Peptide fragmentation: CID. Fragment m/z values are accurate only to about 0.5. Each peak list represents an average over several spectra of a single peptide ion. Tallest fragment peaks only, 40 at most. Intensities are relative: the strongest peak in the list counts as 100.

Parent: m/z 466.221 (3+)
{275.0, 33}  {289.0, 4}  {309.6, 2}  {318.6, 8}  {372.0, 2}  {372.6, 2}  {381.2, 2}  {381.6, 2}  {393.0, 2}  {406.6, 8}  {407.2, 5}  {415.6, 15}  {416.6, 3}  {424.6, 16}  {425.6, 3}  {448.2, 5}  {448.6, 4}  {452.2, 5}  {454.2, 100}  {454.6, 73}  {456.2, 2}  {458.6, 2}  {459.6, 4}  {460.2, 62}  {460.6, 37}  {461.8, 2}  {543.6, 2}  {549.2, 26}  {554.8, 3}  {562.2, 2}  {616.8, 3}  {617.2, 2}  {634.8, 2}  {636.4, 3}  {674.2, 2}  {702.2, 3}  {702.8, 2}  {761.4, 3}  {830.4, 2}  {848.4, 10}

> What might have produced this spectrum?
KFPEDGSSPYGGR
Confidence in the match: 99%

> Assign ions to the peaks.
m/z 275.0: y5++
m/z 289.0: y3
m/z 318.6: y6++
m/z 415.6: b8-H2O++
m/z 424.6: b8++
m/z 448.2: y9++
m/z 452.2: y4
m/z 460.2: precursor-H2O+++
m/z 549.2: y5
m/z 554.8: b10++
m/z 617.2: b5
m/z 636.4: y6
m/z 674.2: b6
m/z 761.4: b7
m/z 830.4: b8-H2O
m/z 848.4: b8

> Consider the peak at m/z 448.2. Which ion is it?
Assignment for m/z 448.2: y9++, i.e. the last 9 residues (DGSSPYGGR), charge 2+.

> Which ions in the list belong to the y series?
y3, y4, y5, y6 and y9.

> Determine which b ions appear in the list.
b5, b6, b7, b8 and b10.